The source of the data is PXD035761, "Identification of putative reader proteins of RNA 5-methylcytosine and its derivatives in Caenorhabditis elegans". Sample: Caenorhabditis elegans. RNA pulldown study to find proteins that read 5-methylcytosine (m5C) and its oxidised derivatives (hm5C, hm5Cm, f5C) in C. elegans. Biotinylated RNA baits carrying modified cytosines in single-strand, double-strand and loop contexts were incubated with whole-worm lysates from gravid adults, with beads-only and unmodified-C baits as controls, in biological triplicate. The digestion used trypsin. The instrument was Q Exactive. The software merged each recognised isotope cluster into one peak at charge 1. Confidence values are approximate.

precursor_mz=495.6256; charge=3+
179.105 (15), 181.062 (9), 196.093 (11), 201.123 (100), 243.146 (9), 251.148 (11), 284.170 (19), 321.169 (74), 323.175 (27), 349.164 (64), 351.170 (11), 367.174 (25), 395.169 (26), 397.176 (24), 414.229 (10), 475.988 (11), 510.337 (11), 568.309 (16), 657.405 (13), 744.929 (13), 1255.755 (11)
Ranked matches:
1. DLNKPIFFLIHK	high, 90%
Chemical formula: C73H113N17O16
Calculated mass: 1483.8551 Da
Cleavages seen: 4 of 11
Species: Caenorhabditis elegans
Measured neutral mass: 1483.855 Da
Interpreted peaks:
a2	201.123
y2	284.170
y4	510.337
b5	568.309
y5	657.405